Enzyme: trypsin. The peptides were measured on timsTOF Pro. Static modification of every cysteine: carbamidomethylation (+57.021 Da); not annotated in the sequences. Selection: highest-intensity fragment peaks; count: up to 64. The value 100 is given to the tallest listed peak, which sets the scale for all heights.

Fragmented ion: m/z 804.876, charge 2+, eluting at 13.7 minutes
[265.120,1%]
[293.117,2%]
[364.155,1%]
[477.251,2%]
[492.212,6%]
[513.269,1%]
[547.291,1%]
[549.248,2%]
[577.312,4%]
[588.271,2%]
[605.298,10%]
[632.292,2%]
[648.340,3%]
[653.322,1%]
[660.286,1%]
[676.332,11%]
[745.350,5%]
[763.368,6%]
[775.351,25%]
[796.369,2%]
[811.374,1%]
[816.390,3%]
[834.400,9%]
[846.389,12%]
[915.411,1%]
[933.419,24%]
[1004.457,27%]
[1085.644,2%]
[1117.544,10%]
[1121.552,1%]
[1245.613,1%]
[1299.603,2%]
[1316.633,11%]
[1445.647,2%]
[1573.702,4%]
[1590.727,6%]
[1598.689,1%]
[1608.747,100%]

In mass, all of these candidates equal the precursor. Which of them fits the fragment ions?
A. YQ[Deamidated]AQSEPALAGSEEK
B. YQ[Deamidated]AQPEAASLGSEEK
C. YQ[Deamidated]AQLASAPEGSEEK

(C)
b and y ions matched to peaks: 8 for A, 8 for B and 15 for C.

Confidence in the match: 0.95
Assignments: a(2) (265.120), b(2) (293.117), b(3) (364.155), b(4) (492.212), y(5) (549.248), b(5)-NH3 (588.271), b(5) (605.298), a(6) (648.340), y(6)-H2O (660.286), b(6) (676.332), b(7)-H2O (745.350), b(7) (763.368), y(7) (775.351), parent-NH3++ (796.369), b(8)-H2O (816.390), b(8) (834.400), y(8) (846.389), y(9)-H2O (915.411), y(9) (933.419), y(10) (1004.457), y(11) (1117.544), y(12) (1245.613), y(13)-NH3 (1299.603), y(13) (1316.633), parent (1608.747)